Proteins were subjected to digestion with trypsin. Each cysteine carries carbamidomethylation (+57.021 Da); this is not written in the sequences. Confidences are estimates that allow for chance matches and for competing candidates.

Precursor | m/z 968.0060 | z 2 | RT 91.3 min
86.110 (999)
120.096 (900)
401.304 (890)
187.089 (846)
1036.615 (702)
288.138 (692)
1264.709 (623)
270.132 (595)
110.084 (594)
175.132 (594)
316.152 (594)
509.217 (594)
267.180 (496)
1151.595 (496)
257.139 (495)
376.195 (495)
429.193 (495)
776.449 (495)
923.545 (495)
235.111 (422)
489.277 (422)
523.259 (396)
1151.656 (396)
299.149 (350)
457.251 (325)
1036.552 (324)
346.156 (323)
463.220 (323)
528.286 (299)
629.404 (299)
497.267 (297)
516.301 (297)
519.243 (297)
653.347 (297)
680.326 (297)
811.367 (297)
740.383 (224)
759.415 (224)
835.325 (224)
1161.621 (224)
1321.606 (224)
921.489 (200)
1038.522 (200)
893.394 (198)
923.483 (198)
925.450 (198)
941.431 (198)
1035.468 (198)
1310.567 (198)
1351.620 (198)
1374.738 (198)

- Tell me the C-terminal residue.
  Arginine, R.

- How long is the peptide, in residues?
  A total of 15 residues.

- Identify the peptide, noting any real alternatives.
  EWVQQLDLFFIDLIR - confident

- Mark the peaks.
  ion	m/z
a2	288.138
y4	516.301
internal DLFF	523.259
y5	629.404
y6-17	759.415
y6	776.449
y7	923.545
y8	1036.615
y9	1151.656
y10	1264.709
y11-18	1374.738

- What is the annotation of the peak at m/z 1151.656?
  m/z 1151.656 corresponds to y9, i.e. the last 9 residues (DLFFIDLIR), charge 1+.

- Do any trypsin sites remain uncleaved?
  Missed cleavages: none.